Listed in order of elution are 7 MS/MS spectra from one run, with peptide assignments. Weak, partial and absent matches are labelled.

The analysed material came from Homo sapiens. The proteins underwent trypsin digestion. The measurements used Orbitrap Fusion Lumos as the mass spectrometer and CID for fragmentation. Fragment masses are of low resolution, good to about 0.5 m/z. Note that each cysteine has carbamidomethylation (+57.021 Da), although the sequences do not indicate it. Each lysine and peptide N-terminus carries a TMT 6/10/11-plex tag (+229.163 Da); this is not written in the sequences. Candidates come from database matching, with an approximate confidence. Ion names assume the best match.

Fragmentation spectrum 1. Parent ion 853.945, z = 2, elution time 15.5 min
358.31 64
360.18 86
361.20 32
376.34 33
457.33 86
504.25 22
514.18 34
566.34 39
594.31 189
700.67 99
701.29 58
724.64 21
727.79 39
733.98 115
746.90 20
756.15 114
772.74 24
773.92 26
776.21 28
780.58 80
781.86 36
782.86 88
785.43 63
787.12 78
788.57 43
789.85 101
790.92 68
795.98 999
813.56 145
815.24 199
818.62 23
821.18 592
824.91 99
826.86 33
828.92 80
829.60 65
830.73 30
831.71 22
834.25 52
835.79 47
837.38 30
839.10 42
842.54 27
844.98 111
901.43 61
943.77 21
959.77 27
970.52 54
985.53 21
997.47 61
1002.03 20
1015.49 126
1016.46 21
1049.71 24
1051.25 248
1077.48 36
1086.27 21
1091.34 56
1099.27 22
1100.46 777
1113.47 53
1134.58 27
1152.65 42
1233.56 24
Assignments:
y1 376.34
y6 901.43
y8 1113.47
b2 457.33
b3 594.31
b8 1077.48
y8-H3PO4 1015.49
y9-H3PO4 1152.65
b5-H2O 788.57
a3 566.34
p-H2O++ 844.98
Best match: QVHPDTGISS[Phospho]K [40%]; alternatively QVHPDTGIS[Phospho]SK [35%]; alternatively QVHPDT[Phospho]GISSK [15%]
Localization is not certain.
Measured neutral mass: 1705.875 Da

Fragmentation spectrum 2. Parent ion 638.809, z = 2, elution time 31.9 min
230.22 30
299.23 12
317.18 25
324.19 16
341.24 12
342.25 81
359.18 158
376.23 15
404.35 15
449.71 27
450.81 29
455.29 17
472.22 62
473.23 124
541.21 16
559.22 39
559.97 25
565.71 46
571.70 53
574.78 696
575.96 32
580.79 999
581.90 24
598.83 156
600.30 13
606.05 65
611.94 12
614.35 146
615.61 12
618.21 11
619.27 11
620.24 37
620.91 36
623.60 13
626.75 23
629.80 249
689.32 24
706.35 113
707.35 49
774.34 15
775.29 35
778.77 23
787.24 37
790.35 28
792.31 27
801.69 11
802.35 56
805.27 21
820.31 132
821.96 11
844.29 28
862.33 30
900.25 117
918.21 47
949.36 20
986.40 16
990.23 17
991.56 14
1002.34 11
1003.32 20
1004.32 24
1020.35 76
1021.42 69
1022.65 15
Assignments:
y3 359.18
y4 472.22
y5 559.22
y6 706.35
b1 317.18
b5 805.27
y3-NH3 342.25
y6-NH3 689.32
y7-H3PO4 775.29
y8-H3PO4 862.33
b3-H3PO4 473.23
b4-H3PO4 620.24
b5-H3PO4 707.35
b5-H2O 787.24
b6-H3PO4 820.31
b6-H2O 900.25
p-H2O++ 629.80
Best match: SSS[Phospho]FSLPSR [95%]
Measured neutral mass: 1275.603 Da

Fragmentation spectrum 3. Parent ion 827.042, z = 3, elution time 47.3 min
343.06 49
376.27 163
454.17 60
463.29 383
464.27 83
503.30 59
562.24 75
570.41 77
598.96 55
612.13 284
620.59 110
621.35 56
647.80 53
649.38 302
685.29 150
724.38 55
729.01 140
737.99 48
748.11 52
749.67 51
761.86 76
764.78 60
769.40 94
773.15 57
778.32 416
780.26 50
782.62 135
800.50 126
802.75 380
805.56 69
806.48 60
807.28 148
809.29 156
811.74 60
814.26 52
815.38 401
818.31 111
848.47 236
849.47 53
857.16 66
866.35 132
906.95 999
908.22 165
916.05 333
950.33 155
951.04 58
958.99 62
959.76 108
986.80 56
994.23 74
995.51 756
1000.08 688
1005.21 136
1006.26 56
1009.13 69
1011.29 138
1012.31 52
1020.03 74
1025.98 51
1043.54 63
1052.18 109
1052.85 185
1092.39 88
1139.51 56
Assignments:
y3 343.06
y8 908.22
y9 1005.21
y9++ 503.30
y10 1092.39
b4 685.29
b5 848.47
b6 1011.29
b7 1139.51
b10++ 737.99
y9-H3PO4++ 454.17
y14-H2O++ 807.28
y18-H3PO4++ 1025.98
b10-H2O++ 729.01
b16-H3PO4++ 1020.03
y11++ or b8++ 620.59
b5 isotope 849.47
y9 isotope 1006.26
b6 isotope 1012.31
Best match: TPEQYYQTFSPSSSHS[Phospho]PAR [70%]; alternatively TPEQYYQTFSPSSS[Phospho]HSPAR [15%]; alternatively TPEQYYQTFSPSS[Phospho]SHSPAR [5%]
Localization is not certain.
Measured neutral mass: 2478.104 Da

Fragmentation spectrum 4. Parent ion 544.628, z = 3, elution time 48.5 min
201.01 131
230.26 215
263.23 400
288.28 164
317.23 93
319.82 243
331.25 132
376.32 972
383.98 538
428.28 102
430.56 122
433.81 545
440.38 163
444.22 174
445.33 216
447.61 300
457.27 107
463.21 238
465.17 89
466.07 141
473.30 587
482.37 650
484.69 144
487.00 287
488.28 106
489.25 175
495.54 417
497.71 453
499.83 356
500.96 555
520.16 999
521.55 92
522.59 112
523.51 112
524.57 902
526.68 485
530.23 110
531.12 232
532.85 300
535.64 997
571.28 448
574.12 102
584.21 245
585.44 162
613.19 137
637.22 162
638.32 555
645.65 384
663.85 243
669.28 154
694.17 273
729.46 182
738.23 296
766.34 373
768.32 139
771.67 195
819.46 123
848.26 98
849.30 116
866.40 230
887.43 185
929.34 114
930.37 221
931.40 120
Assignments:
y2 288.28
y5 571.28
y6 738.23
y7 866.40
y7++ 433.81
y8++ 497.71
b1 331.25
b2 428.28
b4 638.32
b5 766.34
b6++ 447.61
b11++ 729.46
y7-H3PO4 768.32
b7-H3PO4++ 482.37
b7++ or b8-H3PO4++ 531.12
Best match: TPPLQQS[Phospho]PSVIR [99%]
Measured neutral mass: 1630.862 Da

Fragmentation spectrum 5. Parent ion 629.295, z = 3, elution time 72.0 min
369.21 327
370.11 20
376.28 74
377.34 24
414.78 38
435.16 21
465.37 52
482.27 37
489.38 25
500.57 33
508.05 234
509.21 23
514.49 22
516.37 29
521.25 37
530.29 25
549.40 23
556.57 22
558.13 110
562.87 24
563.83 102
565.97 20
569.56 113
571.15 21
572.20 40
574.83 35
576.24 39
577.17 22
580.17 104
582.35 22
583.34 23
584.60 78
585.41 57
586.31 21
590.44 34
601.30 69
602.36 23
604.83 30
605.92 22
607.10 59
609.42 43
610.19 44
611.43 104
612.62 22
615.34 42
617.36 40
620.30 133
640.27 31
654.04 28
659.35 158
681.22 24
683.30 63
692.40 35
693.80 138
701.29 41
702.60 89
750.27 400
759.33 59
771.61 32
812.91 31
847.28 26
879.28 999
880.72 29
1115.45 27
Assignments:
y3 369.21
y4 482.27
y5 569.56
y6 640.27
b3 571.15
b8 1115.45
b8++ 558.13
b10++ 659.35
b11++ 702.60
b11-H2O++ 693.80
b12-H2O++ 750.27
a2 376.28
y3 isotope 370.11
Best match: SSS[Phospho]LQGMDMASLPPR [40%]; alternatively SS[Phospho]SLQGMDMASLPPR [35%]; alternatively S[Phospho]SSLQGMDMASLPPR [15%]
Localization is not certain.
Measured neutral mass: 1884.863 Da

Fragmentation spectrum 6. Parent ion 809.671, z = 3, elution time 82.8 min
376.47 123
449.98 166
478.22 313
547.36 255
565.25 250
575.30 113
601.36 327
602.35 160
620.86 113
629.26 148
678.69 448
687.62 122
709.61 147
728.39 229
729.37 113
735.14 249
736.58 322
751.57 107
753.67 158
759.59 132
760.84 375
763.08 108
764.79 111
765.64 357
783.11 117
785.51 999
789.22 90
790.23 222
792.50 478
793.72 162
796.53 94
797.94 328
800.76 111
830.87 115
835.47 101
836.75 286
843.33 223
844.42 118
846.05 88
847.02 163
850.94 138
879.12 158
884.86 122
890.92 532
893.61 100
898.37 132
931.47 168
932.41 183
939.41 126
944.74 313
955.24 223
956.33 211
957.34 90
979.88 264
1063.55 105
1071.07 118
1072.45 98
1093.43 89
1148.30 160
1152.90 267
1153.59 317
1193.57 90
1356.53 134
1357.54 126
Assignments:
y4 565.25
y5 728.39
y6 843.33
y12++ 765.64
y13++ 847.02
b5 735.14
b6 898.37
b7 955.24
b10 1356.53
b10++ 678.69
b12++ 792.50
y7-NH3 939.41
y13-H3PO4++ 797.94
y11++ or b11++ 736.58
y5 isotope 729.37
y6 isotope 844.42
b10 isotope 1357.54
Best match: SAAEM[Oxidation]YGSS[Phospho]FDLDYDFQR [50%]; alternatively SAAEM[Oxidation]YGS[Phospho]SFDLDYDFQR [45%]
Localization is not certain.
Measured neutral mass: 2425.991 Da

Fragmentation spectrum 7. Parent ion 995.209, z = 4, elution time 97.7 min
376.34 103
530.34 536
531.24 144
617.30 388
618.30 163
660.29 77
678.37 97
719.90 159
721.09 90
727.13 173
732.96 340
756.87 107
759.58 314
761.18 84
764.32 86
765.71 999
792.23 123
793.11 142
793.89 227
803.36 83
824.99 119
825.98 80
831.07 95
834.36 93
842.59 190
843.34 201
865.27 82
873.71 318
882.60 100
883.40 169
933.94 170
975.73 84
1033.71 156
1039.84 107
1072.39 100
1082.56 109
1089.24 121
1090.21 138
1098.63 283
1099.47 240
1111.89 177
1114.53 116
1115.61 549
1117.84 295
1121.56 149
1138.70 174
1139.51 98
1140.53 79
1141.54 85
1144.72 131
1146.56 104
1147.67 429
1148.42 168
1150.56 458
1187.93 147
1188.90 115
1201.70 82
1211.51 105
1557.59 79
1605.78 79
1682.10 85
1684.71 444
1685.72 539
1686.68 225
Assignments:
y1 376.34
y3 530.34
y4 617.30
y5 764.32
y16++ 1147.67
y16+++ 765.71
b4 678.37
b13 1684.71
b18++ 1117.84
y15-H2O++ 1090.21
y17-H3PO4++ 1148.42
b4-H2O 660.29
b10-H3PO4 1211.51
b14-H3PO4++ 842.59
b14-H2O++ 882.60
y15+++ or y16-H3PO4+++ 732.96
y26+++ or y16-H2O++ 1138.70
y3 isotope 531.24
y4 isotope 618.30
b13 isotope 1685.72
Best match: AS[Phospho]PITNDGEDEFVPS[Phospho]DGLDKDEYTFSPGK [40%]; alternatively AS[Phospho]PITNDGEDEFVPSDGLDKDEYT[Phospho]FSPGK [35%]; alternatively AS[Phospho]PITNDGEDEFVPSDGLDKDEY[Phospho]TFSPGK [10%]
Localization is not certain.
Measured neutral mass: 3976.807 Da